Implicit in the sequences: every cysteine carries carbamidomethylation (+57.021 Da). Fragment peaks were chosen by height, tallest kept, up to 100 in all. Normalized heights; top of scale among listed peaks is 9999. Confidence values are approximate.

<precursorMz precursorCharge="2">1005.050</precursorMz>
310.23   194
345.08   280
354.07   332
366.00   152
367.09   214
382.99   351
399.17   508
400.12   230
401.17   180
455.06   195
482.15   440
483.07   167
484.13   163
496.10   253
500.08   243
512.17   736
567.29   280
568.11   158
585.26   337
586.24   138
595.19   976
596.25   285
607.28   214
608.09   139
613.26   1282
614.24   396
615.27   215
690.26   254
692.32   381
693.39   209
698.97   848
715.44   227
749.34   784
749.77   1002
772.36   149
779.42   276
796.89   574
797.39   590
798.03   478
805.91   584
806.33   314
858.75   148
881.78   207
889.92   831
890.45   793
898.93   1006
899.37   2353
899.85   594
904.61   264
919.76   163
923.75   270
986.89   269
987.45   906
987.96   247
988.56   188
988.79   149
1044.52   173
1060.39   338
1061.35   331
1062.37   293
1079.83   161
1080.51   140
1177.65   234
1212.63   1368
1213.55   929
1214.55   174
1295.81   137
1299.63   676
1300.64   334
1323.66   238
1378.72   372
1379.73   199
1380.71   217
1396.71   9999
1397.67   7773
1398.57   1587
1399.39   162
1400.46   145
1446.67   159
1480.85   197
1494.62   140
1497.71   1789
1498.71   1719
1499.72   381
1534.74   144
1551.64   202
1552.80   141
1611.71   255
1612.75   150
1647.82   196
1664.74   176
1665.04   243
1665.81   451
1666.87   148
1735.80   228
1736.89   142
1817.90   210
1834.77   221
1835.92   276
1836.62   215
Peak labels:
345.08,y3
399.17,b3
585.26,a5
595.19,b5-H2O
613.26,b5
614.24,b5 M+1
692.32,b6-H2O
698.97,y13²⁺
715.44,y6
749.77,y14²⁺
779.42,b7-H2O
797.39,b7
805.91,y15²⁺
889.92,y16-H2O²⁺
899.37,y16²⁺
1212.63,y11
1213.55,y11 M+1
1299.63,y12
1300.64,y12 M+1
1378.72,y13-H2O
1396.71,y13
1397.67,y13 M+1
1497.71,y14
1498.71,y14 M+1
1551.64,b14
1552.80,b14 M+1
1735.80,b16
1736.89,b16 M+1
1817.90,b17-NH3
Peptide candidates:
* IVWLTPSPANNTWALAVR (confident, 99%)
Intensity explained: 64%
Cleavages seen: 10 of 17
Observed mass: 2008.085 Da

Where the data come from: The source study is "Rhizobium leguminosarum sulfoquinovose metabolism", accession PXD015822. Sampled organism(s): Rhizobium cf. leguminosarum. The proteins underwent trypsin digestion. The spectra come from LTQ Orbitrap Elite, and fragmentation was by CID. The fragment scans are low resolution (about ±0.5 m/z).